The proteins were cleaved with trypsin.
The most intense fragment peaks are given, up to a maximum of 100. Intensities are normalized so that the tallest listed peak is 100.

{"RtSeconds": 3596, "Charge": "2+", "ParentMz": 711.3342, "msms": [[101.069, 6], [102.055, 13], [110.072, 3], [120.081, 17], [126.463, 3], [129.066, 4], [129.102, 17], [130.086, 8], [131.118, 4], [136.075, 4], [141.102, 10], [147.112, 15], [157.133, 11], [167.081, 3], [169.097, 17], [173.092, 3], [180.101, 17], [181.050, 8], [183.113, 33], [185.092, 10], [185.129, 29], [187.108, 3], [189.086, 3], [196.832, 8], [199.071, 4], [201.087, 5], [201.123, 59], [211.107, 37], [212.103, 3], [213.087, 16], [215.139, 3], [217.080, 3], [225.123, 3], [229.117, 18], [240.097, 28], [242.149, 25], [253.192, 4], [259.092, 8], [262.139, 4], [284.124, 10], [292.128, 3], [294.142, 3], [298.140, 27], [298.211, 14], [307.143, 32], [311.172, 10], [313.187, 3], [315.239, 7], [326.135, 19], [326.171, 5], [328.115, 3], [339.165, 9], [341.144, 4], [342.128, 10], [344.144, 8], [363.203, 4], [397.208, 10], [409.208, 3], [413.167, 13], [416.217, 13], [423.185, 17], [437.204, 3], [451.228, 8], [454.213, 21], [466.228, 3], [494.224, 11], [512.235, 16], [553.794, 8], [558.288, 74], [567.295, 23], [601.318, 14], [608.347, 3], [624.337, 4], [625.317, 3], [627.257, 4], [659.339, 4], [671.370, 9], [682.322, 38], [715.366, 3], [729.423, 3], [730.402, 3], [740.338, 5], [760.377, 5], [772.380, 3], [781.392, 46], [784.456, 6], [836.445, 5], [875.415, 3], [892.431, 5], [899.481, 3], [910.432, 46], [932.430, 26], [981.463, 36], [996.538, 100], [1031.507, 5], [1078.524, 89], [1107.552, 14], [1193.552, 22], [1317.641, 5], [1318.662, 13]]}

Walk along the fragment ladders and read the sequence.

From precursor m/z 711.3342 and charge 2+, the neutral mass comes to 1420.654 Da.

y fragments, read from the C-terminus, starting with one water and one proton (19.018):
y1 147.112: +128.094 = K
y2 307.143: +160.031 = C(+57.02)
y3 454.213: +147.070 = F
y4 567.295: +113.082 = L/I
y5 682.322: +115.027 = D
y6 781.392: +99.070 = V
y7 910.432: +129.040 = E
y8 981.463: +71.031 = A
y9 1078.524: +97.061 = P
y10 1193.552: +115.028 = D
Intact peptide (MH+) less the final y ion: 228.11 = a gap that may be D + L/I, or E + V, or M + P (this step gives no order)

Take a proton (1.007) as the start and read the b series from the N-terminus:
b2 229.117: +228.110 = a gap that may be D + L/I, or E + V, or M + P (this step gives no order)
b3 344.144: +115.027 = D
b5 512.235: +168.091 = a gap that may be A + P (this step gives no order)
b7 740.338: +228.103 = a gap that may be D + L/I, or E + V, or M + P, or N + N (this step gives no order)

So far the sequence reads [228.110 Da]DPAEVDLFC[Carbamidomethyl]K, with masses in place of the unread parts. Read L as L or I.

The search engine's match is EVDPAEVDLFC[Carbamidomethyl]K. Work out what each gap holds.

228.110 = EV (calculated 228.111)
Whole peptide: calculated 1420.654 Da, measured 1420.654.

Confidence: 99%
Matched peaks: 102.055 (a1), 120.081 (F immonium), 129.102 (y1-H2O), 130.086 (y1-NH3), 141.102 (PA-CO internal), 147.112 (y1), 169.097 (PA internal), 173.092 (AE-CO internal), 185.092 (DP-CO internal), 201.087 (AE internal), 201.123 (a2), 211.107 (b2-H2O), 213.087 (DP internal), 229.117 (b2), 284.124 (DPA internal), 298.140 (PAE internal), 307.143 (y2), 326.135 (b3-H2O), 344.144 (b3), 397.208 (PAEV internal), 413.167 (DPAE internal), 423.185 (b4-H2O), 454.213 (y3), 494.224 (b5-H2O), 512.235 (b5), 567.295 (y4), 625.317 (PAEVDL internal), 682.322 (y5), 740.338 (b7), 781.392 (y6), 892.431 (y7-H2O), 910.432 (y7), 981.463 (y8), 1078.524 (y9), 1193.552 (y10)